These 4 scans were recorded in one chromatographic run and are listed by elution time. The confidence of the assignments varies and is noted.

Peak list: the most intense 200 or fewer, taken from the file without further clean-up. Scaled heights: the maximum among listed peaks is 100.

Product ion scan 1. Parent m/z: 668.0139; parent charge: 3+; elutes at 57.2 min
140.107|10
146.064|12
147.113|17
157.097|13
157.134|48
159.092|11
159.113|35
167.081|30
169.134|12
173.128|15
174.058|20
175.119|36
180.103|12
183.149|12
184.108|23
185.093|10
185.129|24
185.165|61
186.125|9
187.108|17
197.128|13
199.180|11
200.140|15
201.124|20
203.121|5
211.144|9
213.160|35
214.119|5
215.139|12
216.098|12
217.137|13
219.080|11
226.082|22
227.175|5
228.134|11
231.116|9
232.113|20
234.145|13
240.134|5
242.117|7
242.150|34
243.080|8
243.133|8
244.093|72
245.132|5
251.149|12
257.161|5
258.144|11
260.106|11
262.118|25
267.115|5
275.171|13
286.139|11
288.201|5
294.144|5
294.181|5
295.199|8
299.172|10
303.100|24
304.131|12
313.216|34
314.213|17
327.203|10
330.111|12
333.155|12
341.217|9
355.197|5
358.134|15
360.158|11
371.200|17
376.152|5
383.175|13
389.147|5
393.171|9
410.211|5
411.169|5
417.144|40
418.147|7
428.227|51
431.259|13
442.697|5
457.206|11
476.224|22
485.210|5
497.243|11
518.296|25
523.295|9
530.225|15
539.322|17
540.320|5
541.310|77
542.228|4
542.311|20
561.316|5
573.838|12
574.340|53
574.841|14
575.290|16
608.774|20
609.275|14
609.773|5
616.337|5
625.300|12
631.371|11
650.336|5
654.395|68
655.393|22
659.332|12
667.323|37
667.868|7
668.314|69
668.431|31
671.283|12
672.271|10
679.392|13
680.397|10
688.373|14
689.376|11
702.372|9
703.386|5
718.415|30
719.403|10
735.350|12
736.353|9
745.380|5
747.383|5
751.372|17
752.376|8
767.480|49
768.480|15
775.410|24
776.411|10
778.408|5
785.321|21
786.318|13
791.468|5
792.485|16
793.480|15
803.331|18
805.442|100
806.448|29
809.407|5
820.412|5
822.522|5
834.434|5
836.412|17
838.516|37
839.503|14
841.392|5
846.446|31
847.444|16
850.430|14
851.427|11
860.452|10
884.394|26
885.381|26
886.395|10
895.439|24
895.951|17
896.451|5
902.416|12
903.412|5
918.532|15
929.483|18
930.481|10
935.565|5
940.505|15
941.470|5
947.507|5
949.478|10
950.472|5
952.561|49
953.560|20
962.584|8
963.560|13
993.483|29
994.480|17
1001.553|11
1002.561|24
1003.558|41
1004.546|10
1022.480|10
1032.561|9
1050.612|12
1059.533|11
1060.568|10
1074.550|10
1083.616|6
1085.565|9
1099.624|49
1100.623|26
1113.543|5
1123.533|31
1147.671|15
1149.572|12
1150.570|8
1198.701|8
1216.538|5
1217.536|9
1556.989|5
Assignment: QMSVNENVFNALIIGHSK as its M+1 isotope
Match confidence: 99%
Close rivals: -
Modified residues: none
Calculated monoisotopic mass: 2000.0149 Da
Share of listed intensity explained: 25%
Cleavages seen: 13 of 17
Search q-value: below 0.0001
Measured neutral mass: 2001.020 Da (M+1 peak)
Assignments:
m/z 147.113: y1
m/z 232.113: a2
m/z 234.145: y2
m/z 243.080: b2-NH3
m/z 260.106: b2
m/z 299.172: internal NAL
m/z 330.111: b3-NH3
m/z 333.155: internal FNA
m/z 358.134: internal NEN
m/z 371.200: y3
m/z 410.211: y4-H2O
m/z 428.227: y4
m/z 457.206: internal VNEN
m/z 523.295: y5-H2O
m/z 541.310: y5
m/z 542.311: y5 13C
m/z 654.395: y6
m/z 655.393: y6 13C
m/z 671.283: b6-H2O
m/z 672.271: b6-NH3
m/z 767.480: y7
m/z 768.480: y7 13C
m/z 778.408: y14++
m/z 785.321: b7-H2O
m/z 786.318: b7-H2O 13C
m/z 803.331: b7
m/z 838.516: y8
m/z 884.394: b8-H2O
m/z 885.381: b8-NH3
m/z 902.416: b8
m/z 903.412: b8 13C
m/z 952.561: y9
m/z 953.560: y9 13C
m/z 1099.624: y10
m/z 1100.623: y10 13C
m/z 1198.701: y11
m/z 1216.538: b11-H2O
m/z 1217.536: b11-NH3

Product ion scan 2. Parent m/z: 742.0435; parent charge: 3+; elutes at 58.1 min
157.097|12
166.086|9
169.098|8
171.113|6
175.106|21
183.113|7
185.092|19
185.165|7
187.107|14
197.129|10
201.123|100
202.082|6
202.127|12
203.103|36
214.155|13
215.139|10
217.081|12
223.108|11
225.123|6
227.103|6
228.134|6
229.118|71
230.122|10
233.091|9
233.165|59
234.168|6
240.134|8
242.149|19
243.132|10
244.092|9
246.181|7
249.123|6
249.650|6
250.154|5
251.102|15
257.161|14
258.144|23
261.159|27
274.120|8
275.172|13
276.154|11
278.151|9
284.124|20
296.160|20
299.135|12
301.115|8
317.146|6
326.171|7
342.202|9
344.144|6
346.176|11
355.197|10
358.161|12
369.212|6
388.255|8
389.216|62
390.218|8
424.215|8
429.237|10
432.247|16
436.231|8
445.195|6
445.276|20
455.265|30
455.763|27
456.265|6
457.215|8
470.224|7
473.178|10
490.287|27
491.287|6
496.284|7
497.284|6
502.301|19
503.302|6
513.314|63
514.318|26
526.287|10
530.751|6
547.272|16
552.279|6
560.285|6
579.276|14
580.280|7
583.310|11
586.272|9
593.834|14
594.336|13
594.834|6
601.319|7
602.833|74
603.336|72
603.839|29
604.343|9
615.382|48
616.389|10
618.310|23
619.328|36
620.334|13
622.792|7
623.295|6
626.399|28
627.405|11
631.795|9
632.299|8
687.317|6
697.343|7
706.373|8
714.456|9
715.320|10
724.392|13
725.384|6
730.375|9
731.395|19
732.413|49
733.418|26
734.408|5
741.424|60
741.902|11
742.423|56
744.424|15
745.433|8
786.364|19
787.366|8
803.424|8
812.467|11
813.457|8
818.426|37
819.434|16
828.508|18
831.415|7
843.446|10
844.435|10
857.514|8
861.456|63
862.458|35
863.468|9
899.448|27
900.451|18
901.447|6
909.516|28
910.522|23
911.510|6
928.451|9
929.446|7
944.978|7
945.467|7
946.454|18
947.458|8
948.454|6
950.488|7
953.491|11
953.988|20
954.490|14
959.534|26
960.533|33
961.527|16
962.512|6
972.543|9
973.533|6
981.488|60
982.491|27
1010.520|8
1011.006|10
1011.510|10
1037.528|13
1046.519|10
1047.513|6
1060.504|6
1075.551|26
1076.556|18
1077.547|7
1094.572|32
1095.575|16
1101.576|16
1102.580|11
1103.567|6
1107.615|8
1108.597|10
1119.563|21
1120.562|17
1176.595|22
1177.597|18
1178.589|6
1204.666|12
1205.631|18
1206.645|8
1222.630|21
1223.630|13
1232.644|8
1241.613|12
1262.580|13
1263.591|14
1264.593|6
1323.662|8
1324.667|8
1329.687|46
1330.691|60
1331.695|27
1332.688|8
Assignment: TTNPEKDIFTDVEIETLEK as its M+2 isotope
Match confidence: 99%
Close rivals: -
Modified residues: none
Calculated monoisotopic mass: 2221.1002 Da
Share of listed intensity explained: 25%
Cleavages seen: 12 of 18
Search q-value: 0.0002
Measured neutral mass: 2223.109 Da (M+2 peak)
Assignments:
m/z 175.106: a2
m/z 185.092: b2-H2O
m/z 203.103: b2
m/z 258.144: y2-H2O
m/z 276.154: y2
m/z 299.135: b3-H2O
m/z 317.146: b3
m/z 342.202: internal VEI
m/z 344.144: internal DVE
m/z 355.197: internal PEK
m/z 445.195: internal TDVE
m/z 470.224: internal PEKD
m/z 490.287: y4
m/z 491.287: y4 13C
m/z 583.310: internal PEKDI
m/z 601.319: y5-H2O
m/z 619.328: y5
m/z 620.334: y5 13C
m/z 622.792: b11-H2O++
m/z 623.295: b11-H2O++ 13C
m/z 631.795: b11++
m/z 632.299: b11++ 13C
m/z 730.375: internal PEKDIF
m/z 732.413: y6
m/z 733.418: y6 13C
m/z 786.364: b7
m/z 787.366: b7 13C
m/z 843.446: y7-H2O
m/z 844.435: y7-NH3
m/z 861.456: y7
m/z 862.458: y7 13C
m/z 863.468: y7 13C2
m/z 899.448: b8
m/z 900.451: b8 13C
m/z 901.447: b8 13C2
m/z 944.978: y16-NH3++
m/z 953.491: y16++
m/z 953.988: y16++ 13C
m/z 954.490: y16++ 13C2
m/z 960.533: y8
m/z 1010.520: y17++
m/z 1046.519: b9
m/z 1047.513: b9 13C
m/z 1075.551: y9
m/z 1076.556: y9 13C
m/z 1176.595: y10
m/z 1177.597: y10 13C
m/z 1262.580: b11
m/z 1263.591: b11 13C
m/z 1264.593: b11 13C2
m/z 1323.662: y11
m/z 1324.667: y11 13C

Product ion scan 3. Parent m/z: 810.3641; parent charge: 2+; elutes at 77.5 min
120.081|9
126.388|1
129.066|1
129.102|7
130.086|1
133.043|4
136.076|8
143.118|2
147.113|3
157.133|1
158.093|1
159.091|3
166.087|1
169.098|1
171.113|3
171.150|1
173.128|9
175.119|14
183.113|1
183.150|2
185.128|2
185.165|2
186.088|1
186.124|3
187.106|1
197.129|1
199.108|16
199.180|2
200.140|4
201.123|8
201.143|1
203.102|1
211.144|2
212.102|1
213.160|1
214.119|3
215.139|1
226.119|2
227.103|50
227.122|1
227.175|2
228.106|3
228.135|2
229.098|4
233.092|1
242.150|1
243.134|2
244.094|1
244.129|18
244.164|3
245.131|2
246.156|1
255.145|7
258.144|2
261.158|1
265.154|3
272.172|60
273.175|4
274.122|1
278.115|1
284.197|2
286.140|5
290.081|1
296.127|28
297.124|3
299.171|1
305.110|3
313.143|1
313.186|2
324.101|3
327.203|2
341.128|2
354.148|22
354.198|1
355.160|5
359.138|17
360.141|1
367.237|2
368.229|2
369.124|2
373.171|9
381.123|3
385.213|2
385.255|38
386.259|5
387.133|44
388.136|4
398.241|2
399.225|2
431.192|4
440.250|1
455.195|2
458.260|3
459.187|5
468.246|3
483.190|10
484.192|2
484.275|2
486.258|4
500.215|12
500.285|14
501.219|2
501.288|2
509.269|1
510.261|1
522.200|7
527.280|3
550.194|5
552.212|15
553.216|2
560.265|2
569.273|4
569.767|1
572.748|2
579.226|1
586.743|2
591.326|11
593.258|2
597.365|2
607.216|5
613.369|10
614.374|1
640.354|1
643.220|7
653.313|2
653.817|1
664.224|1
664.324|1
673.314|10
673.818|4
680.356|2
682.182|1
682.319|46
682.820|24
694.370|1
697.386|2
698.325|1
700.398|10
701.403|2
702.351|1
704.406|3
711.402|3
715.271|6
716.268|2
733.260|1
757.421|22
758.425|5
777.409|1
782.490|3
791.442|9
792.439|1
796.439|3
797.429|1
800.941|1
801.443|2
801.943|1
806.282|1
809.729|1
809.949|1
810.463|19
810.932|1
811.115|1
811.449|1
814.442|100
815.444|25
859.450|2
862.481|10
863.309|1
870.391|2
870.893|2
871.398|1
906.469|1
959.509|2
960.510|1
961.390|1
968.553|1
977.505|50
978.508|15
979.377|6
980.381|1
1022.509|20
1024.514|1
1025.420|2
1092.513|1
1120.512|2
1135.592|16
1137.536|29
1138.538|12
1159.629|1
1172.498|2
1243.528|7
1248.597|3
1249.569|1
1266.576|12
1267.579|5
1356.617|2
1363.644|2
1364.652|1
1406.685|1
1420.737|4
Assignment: C[Pyro-carbamidomethyl]LPEC[Carbamidomethyl]YGGSLDLPR
Match confidence: 75%
Close rivals: -
Measured neutral mass: 1618.714 Da
Assignments:
m/z 133.043: Imm-C(cam)
m/z 136.076: Imm-Y
m/z 158.093: y1-NH3
m/z 173.128: internal SL-CO
m/z 175.119: y1
m/z 183.113: internal SL-H2O
m/z 183.150: internal LP-CO
m/z 199.108: internal PE-CO
m/z 201.123: internal SL
m/z 211.144: internal LP
m/z 227.103: internal PE
m/z 228.106: internal PE 13C
m/z 229.098: a2
m/z 255.145: y2-NH3
m/z 258.144: internal GSL
m/z 272.172: y2
m/z 273.175: y2 13C
m/z 278.115: internal YGG
m/z 290.081: internal EC[Carbamidomethyl]
m/z 324.101: internal C[Carbamidomethyl]Y
m/z 354.148: b3
m/z 368.229: y3-NH3
m/z 369.124: internal PEC[Carbamidomethyl]-H2O
m/z 373.171: internal GSLD
m/z 381.123: internal C[Carbamidomethyl]YG
m/z 385.255: y3
m/z 386.259: y3 13C
m/z 387.133: internal PEC[Carbamidomethyl]
m/z 388.136: internal PEC[Carbamidomethyl] 13C
m/z 455.195: a4
m/z 483.190: b4
m/z 484.192: b4 13C
m/z 500.215: internal LPEC[Carbamidomethyl]
m/z 500.285: y4
m/z 501.219: internal LPEC[Carbamidomethyl] 13C
m/z 501.288: y4 13C
m/z 550.194: internal PEC[Carbamidomethyl]Y
m/z 560.265: y10-H2O++
m/z 569.273: y10++
m/z 607.216: internal PEC[Carbamidomethyl]YG
m/z 613.369: y5
m/z 614.374: y5 13C
m/z 643.220: b5
m/z 673.314: y12-H2O++
m/z 673.818: y12-H2O++ 13C
m/z 682.319: y12++
m/z 682.820: y12++ 13C
m/z 700.398: y6
m/z 701.403: y6 13C
m/z 757.421: y7
m/z 758.425: y7 13C
m/z 796.439: y8-H2O
m/z 806.282: b6
m/z 814.442: y8
m/z 815.444: y8 13C
m/z 863.309: b7
m/z 977.505: y9
m/z 978.508: y9 13C
m/z 1120.512: y10-NH3
m/z 1137.536: y10
m/z 1138.538: y10 13C
m/z 1266.576: y11
m/z 1267.579: y11 13C

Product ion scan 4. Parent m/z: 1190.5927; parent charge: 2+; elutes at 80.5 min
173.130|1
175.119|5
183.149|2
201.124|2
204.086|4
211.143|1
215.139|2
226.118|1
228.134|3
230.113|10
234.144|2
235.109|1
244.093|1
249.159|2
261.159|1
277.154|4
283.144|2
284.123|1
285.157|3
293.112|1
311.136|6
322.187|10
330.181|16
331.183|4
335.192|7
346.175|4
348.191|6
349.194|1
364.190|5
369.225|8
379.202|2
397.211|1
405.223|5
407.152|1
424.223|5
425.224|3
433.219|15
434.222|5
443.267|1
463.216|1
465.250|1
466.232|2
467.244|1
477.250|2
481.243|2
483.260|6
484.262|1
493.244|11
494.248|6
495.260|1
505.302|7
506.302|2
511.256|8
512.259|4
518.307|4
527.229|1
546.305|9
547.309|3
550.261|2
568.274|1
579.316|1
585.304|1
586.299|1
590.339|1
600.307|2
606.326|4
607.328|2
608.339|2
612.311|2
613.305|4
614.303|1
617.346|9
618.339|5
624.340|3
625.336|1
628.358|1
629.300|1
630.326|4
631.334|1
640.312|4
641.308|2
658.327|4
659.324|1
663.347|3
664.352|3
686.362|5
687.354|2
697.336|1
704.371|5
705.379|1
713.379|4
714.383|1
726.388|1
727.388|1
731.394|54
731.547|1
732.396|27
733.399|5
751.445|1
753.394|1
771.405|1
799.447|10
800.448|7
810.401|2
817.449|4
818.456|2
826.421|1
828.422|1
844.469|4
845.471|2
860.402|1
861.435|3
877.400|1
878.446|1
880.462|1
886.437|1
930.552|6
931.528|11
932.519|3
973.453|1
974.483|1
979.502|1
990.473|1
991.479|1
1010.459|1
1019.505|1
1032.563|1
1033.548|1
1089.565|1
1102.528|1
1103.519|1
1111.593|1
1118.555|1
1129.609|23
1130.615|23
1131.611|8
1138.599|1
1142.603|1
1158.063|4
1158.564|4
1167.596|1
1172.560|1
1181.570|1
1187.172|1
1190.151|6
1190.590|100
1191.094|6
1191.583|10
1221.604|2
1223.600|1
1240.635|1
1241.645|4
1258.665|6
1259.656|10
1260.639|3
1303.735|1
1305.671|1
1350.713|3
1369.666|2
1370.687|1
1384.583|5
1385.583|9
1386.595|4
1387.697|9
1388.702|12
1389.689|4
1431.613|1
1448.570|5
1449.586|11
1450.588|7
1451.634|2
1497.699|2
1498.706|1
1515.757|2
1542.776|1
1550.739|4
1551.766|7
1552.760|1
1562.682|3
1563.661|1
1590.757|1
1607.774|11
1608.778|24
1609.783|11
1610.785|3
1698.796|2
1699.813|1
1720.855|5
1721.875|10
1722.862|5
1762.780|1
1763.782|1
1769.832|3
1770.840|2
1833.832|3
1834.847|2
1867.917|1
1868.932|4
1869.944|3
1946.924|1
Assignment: FSLYFLGYEEPTSLPEGLTSK as its M+2 isotope
Match confidence: 99%
Close rivals: -
Modified residues: none
Calculated monoisotopic mass: 2377.1729 Da
Share of listed intensity explained: 43%
Cleavages seen: 16 of 20
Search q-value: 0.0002
Measured neutral mass: 2379.171 Da (M+2 peak)
Assignments:
m/z 234.144: y2
m/z 235.109: b2
m/z 284.123: internal PEG
m/z 330.181: b3-H2O
m/z 331.183: b3-H2O 13C
m/z 335.192: y3
m/z 348.191: b3
m/z 349.194: b3 13C
m/z 424.223: internal LYF
m/z 425.224: internal LYF 13C
m/z 463.216: internal LGYE
m/z 481.243: internal YFLG
m/z 483.260: a4
m/z 484.262: a4 13C
m/z 493.244: b4-H2O
m/z 494.248: b4-H2O 13C
m/z 505.302: y5
m/z 506.302: y5 13C
m/z 511.256: b4
m/z 512.259: b4 13C
m/z 630.326: a5
m/z 631.334: a5 13C
m/z 640.312: b5-H2O
m/z 658.327: b5
m/z 659.324: b5 13C
m/z 713.379: y7-H2O
m/z 714.383: y7-H2O 13C
m/z 731.394: y7
m/z 732.396: y7 13C
m/z 733.399: y7 13C2
m/z 753.394: b6-H2O
m/z 771.405: b6
m/z 810.401: b7-H2O
m/z 828.422: b7
m/z 844.469: y8
m/z 845.471: y8 13C
m/z 931.528: y9
m/z 1032.563: y10
m/z 1102.528: b9-H2O
m/z 1111.593: y11-H2O
m/z 1129.609: y11
m/z 1130.615: y11 13C
m/z 1131.611: y11 13C2
m/z 1240.635: y12-H2O
m/z 1241.645: y12-NH3
m/z 1258.665: y12
m/z 1369.666: y13-H2O
m/z 1370.687: y13-NH3
m/z 1387.697: y13
m/z 1388.702: y13 13C
m/z 1550.739: y14
m/z 1590.757: y15-NH3
m/z 1607.774: y15
m/z 1608.778: y15 13C
m/z 1609.783: y15 13C2
m/z 1610.785: y15 13C3
m/z 1720.855: y16
m/z 1867.917: y17
m/z 1868.932: y17 13C
m/z 1869.944: y17 13C2

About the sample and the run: This sample is of Psylliodes chrysocephalus origin. The sample: material: whole body, adult females (pool of 4). The peptides come from proteins digested with trypsin. Spectra were acquired by HCD fragmentation; the instrument was Q Exactive.